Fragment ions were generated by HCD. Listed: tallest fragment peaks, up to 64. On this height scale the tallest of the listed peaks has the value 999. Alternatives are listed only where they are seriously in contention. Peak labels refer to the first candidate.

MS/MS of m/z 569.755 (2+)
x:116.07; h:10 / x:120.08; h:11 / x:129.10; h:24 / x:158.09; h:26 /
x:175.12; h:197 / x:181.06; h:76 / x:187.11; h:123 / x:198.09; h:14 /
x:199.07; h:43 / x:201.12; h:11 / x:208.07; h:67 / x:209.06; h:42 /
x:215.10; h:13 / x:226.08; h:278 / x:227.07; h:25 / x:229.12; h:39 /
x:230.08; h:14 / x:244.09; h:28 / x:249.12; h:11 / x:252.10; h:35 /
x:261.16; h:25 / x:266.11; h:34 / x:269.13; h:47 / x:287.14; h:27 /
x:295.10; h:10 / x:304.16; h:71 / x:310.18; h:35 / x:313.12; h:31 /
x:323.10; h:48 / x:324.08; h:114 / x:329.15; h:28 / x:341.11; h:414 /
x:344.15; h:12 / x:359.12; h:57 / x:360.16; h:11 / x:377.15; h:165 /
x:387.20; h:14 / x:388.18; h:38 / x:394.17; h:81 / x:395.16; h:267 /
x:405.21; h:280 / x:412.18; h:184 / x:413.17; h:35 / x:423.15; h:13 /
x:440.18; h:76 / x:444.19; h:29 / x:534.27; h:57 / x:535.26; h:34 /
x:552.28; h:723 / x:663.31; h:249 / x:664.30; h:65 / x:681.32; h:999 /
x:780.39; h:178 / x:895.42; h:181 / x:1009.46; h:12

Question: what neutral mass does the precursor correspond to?
The value is 1137.495 Da, the product of (m/z − 1.00728) and 2.

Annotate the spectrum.
681.32: y5; 552.28: y4; 341.11: b3-H2O; 405.21: y3; 226.08: b2-H2O; 663.31: y5-H2O; 175.12: y1; 895.42: y7; 780.39: y6; 187.11: int(DV-CO); 440.18: b4-H2O; 304.16: y2; 359.12: b3; 534.27: y4-H2O; 229.12: int(VE); 388.18: y3-NH3; 535.26: y4-NH3; 244.09: b2; 329.15: int(NDV); 287.14: y2-NH3; 158.09: y1-NH3; 227.07: b2-NH3; 230.08: int(ND); 387.20: y3-H2O; 215.10: int(DV); 1009.46: y8; 344.15: int(DVE); 249.12: int(FT); 120.08: imm(F); 201.12: int(VE-CO)

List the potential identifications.
1. ENDVEFTER | 99%

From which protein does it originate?
Tyrosine aminotransferase (TAT, P17735), residues 387 to 395.

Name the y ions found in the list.
y1, y2, y3, y4, y5, y6, y7 and y8.